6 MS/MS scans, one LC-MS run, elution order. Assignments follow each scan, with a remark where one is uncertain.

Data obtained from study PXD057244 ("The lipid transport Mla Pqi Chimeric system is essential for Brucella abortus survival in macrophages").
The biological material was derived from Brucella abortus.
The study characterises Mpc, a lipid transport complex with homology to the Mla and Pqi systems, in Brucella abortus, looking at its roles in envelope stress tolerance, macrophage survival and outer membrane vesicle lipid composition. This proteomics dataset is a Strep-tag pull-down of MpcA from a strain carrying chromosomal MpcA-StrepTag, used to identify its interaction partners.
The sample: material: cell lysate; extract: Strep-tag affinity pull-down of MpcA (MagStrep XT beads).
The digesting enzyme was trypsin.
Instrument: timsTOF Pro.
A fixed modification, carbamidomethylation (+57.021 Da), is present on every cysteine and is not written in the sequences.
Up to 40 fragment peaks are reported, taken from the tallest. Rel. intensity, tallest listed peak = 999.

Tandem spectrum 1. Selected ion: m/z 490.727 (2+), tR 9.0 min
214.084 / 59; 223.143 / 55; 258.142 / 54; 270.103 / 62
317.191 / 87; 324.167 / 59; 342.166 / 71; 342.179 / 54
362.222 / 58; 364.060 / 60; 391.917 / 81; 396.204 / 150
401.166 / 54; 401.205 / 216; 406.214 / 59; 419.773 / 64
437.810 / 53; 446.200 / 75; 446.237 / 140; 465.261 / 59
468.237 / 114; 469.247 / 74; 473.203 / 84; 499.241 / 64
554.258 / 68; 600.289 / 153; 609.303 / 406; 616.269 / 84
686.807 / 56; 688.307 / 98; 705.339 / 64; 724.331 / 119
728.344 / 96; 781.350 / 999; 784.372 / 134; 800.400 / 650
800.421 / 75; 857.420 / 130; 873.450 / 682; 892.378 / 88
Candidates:
1) AQGDYEAAR (confidence 99%)
Fragment assignments: y3 = 317.19 | y4 = 446.24 | y5 = 609.30 | y6 = 724.33 | y7 = 781.35 | y8-NH3 = 892.38 | y8-H2O^2 = 446.20

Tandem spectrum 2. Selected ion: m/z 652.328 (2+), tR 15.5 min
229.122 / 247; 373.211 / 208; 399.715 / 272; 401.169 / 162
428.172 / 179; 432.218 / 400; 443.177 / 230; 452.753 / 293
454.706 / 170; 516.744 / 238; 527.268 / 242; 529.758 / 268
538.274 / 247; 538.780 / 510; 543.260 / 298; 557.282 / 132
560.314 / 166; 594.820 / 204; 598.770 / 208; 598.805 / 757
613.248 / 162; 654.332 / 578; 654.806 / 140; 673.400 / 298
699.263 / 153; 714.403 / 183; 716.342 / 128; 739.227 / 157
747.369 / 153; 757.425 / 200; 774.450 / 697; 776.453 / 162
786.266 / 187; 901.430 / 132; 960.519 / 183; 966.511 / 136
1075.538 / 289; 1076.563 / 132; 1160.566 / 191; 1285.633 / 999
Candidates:
1) DIDGETLKQER (confidence 99%)
Fragment assignments: y3 = 432.22 | y4 = 560.31 | y5 = 673.40 | y6 = 774.45 | y8 = 960.52 | y9 = 1075.54 | y9^2 = 538.27 | y10^2 = 594.82 | b2 = 229.12 | b4 = 401.17 | y6-NH3 = 757.43 | y9-NH3^2 = 529.76 | b6-H2O = 613.25

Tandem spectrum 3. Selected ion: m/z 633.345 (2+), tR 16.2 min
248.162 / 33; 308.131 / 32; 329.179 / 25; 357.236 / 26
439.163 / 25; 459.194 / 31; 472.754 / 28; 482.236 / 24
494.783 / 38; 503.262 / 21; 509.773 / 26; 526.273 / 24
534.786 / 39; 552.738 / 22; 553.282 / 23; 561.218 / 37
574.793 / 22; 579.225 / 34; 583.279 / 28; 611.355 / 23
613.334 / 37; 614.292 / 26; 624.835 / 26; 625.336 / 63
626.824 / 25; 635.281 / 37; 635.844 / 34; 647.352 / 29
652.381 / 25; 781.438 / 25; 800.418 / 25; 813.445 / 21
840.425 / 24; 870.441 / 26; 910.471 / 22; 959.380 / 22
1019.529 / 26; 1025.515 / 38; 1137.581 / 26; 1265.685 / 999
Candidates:
1) KLNANVSQYTK (confidence 90%)
Fragment assignments: y2 = 248.16 | y8 = 910.47 | y10 = 1137.58 | b9^2 = 509.77 | precursor-NH3^2 = 624.84 | precursor = 1265.69

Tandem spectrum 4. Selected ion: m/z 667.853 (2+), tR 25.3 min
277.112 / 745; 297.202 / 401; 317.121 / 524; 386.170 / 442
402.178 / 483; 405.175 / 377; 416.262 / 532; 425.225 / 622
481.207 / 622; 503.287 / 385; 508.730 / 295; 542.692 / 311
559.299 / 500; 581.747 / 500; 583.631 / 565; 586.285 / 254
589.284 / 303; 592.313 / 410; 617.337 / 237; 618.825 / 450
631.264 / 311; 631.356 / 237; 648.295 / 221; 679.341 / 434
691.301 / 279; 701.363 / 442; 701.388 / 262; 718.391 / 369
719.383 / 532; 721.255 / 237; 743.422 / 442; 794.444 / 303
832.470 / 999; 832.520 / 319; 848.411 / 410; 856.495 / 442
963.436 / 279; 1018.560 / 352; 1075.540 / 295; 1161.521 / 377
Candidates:
1) FEQVISQSAAVR (confidence 90%)
Fragment assignments: y4 = 416.26 | y5 = 503.29 | y6 = 631.36 | y7 = 718.39 | b3 = 405.18 | b5 = 617.34 | y7-NH3 = 701.36

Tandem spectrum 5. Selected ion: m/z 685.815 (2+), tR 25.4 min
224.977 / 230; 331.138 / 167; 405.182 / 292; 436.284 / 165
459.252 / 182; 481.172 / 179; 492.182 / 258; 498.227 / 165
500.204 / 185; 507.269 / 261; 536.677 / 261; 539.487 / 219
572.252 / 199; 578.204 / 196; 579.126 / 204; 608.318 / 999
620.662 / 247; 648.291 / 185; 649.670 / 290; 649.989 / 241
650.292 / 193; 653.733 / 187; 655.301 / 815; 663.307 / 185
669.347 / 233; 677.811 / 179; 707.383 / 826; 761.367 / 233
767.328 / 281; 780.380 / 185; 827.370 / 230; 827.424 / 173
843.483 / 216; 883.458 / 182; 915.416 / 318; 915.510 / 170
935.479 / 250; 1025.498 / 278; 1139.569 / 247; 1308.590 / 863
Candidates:
1) ACGM[+15.9949]EVVTFAGGR (confidence 99%)
Fragment assignments: y5 = 507.27 | y6 = 608.32 | y7 = 707.38 | y9 = 935.48 | y11 = 1139.57 | y12^2 = 650.29 | y9-H2O^2 = 459.25

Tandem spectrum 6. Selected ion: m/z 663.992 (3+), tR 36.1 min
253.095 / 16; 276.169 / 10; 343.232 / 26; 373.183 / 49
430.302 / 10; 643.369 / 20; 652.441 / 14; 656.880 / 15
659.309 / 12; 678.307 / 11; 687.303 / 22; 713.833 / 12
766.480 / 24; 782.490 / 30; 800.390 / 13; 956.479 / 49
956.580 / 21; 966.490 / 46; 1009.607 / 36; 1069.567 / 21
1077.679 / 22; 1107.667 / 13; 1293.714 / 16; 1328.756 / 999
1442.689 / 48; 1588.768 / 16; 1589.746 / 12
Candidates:
1) ELGTFPSYEPNAQHMLR (confidence 60%)
Fragment assignments: y8 = 966.49 | y12 = 1442.69 | y13 = 1589.75
Another precursor seems to contribute: TRDGGAEIVGLLK, charge 2, m/z 664.88; its peaks: b3 = 373.18 | y4 = 430.30 | b7 = 687.30 | b8 = 800.39 | b10 = 956.48 | y10 = 956.58 | b11 = 1069.57